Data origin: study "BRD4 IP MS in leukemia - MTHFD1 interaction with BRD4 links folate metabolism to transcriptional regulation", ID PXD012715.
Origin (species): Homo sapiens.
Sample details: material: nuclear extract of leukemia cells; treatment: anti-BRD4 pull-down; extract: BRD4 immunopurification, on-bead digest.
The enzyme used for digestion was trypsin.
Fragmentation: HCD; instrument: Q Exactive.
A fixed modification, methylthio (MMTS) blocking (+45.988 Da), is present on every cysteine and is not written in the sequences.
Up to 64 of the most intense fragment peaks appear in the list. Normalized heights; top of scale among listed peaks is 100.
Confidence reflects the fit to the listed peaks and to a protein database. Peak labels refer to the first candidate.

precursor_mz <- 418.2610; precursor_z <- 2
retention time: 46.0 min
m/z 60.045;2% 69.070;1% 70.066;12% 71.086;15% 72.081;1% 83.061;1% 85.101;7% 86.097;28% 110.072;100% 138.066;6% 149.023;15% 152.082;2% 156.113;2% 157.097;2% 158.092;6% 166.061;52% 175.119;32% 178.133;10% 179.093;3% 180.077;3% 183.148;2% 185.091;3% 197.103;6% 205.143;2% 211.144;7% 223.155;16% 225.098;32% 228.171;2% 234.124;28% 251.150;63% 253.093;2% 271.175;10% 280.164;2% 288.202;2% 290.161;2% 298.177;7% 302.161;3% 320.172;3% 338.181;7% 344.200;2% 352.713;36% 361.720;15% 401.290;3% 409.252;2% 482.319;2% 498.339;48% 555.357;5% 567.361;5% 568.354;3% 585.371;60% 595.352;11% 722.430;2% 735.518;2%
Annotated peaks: 175.119 = y1, 288.202 = y2, 401.290 = y3, 498.339 = y4, 585.371 = y5, 722.430 = y6, 361.720 = y6++, 251.150 = b2, 338.181 = b3, 158.092 = y1-NH3, 271.175 = y2-NH3, 567.361 = y5-H2O, 352.713 = y6-H2O++, 320.172 = b3-H2O, 223.155 = a2, 409.252 = precursor-H2O++, 157.097 = internal SP-CO, 183.148 = internal PI-CO, 185.091 = internal SP, 197.103 = internal HS-CO, 211.144 = internal PI, 225.098 = internal HS, 280.164 = internal SPI-H2O, 298.177 = internal SPI, 60.045 = Imm-S, 70.066 = Imm-P, 86.097 = Imm-L/I, 110.072 = Imm-H
Suggested sequence: IHSPIIR - almost certain
Modified residues: none | Formula: C38H66N12O9 | Bond coverage: 6 of 6 | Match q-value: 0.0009 | Protein's organism: Homo sapiens | Precursor neutral mass: 834.507 Da | Residues the ladder does not order: none